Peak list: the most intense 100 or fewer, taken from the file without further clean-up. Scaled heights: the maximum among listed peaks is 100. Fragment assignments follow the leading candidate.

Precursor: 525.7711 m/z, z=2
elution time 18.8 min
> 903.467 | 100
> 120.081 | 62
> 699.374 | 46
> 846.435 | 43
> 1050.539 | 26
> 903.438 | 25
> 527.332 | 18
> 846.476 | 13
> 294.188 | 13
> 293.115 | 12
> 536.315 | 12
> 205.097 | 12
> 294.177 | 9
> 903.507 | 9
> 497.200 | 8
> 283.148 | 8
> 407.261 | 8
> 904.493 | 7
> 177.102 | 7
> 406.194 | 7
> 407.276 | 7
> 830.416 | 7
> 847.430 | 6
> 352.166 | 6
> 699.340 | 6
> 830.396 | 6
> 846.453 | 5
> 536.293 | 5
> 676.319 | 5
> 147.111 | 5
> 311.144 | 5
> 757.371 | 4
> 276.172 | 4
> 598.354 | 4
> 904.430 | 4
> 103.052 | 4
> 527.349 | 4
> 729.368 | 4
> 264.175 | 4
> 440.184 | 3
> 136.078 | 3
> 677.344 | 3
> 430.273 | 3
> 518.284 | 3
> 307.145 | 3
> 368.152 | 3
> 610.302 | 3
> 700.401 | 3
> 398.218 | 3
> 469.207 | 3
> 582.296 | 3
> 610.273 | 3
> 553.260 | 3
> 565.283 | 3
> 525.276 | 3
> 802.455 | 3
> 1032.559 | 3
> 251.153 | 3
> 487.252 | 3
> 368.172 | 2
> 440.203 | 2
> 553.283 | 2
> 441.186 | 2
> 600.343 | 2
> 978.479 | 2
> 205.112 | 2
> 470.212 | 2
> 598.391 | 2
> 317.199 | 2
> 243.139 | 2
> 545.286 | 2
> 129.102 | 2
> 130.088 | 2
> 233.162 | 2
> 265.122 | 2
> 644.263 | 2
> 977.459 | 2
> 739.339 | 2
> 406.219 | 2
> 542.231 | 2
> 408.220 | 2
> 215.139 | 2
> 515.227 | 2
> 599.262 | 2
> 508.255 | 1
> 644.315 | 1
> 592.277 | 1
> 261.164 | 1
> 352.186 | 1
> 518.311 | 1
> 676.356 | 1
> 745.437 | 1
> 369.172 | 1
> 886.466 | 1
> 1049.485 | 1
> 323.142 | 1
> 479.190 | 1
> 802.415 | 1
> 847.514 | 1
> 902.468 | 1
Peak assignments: 147.111: y1 +K | 294.177: y2 +F | 407.261: y3 +L | 536.315: y4 +E | 699.374: y5 +Y | 846.435: y6 +F | 903.467: y7 +G | 205.097: b2 +FG | 352.166: b3 +F | 515.227: b4 +Y | 644.263: b5 +E | 904.430: b7 +LF | 129.102: y1-H2O | 130.088: y1-NH3 | 276.172: y2-H2O | 739.339: b6-H2O | 177.102: a2 | 293.115: int YE | 406.194: int YEL | 440.184: int FYE | 497.200: int GFYE | 553.260: int FYEL | 120.081: imm(F) | 136.078: imm(Y)
Suggested sequence: FGFYELFK, probability 99%
Formula: C55H71N9O12; Calculated mass: 1049.5222 Da; Intensity explained: 54%; Backbone bonds with an ion: 7 of 7; Precursor neutral mass: 1049.528 Da; Stretches of unproven order: none

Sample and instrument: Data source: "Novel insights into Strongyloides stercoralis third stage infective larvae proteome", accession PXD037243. Sample: Strongyloides stercoralis. Experimental condition: material: infective third-stage larvae (iL3); time: 3 days agar plate culture; extract: RapiGest SF in TEAB lysate, tryptic digest. Protease used: trypsin. The instrument used was TripleTOF 5600.